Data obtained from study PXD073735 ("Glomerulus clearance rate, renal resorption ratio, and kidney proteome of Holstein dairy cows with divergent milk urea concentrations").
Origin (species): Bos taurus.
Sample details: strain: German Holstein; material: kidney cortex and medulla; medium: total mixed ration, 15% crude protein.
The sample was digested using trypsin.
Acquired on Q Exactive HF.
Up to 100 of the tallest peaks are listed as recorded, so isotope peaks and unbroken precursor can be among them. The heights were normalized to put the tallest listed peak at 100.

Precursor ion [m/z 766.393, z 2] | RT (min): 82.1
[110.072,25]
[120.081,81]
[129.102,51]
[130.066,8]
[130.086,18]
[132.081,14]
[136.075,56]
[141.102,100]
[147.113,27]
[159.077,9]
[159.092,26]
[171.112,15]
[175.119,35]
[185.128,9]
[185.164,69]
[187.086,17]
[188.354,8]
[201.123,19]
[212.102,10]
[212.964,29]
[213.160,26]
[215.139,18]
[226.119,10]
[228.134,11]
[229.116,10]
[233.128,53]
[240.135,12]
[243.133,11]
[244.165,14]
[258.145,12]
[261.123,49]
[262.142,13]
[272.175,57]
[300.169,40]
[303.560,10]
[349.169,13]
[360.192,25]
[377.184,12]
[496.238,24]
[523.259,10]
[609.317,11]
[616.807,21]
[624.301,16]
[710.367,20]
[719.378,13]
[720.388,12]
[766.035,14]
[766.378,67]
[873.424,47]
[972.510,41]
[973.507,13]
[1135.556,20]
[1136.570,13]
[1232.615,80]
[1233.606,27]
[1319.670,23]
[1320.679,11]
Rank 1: IWPYVYTLFSN(deam)K
P(correct): 99%
Modified residues: deamidation on N11
Elemental formula: C77H106N14O19
Intensity explained: 54%
Bond coverage: 10 of 11
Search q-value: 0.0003
Neutral mass: 1530.771 Da
Order not fixed by the main ion series: I1-W2
Peak identities: F immonium at 120.081, y1-H2O at 129.102, y1-NH3 at 130.086, Y immonium at 136.075, y1 at 147.113, W immonium at 159.092, internal TL at 215.139, internal PY-CO at 233.128, internal PY at 261.123, y2 at 262.142, a2 at 272.175, b2 at 300.169, y3 at 349.169, internal PYV at 360.192, y4 at 496.238, y5 at 609.317, y10^2 at 616.807, internal PYVYT at 624.301, y6 at 710.367, y7 at 873.424, y8 at 972.510, y8 isotope at 973.507, y9 at 1135.556, y10 at 1232.615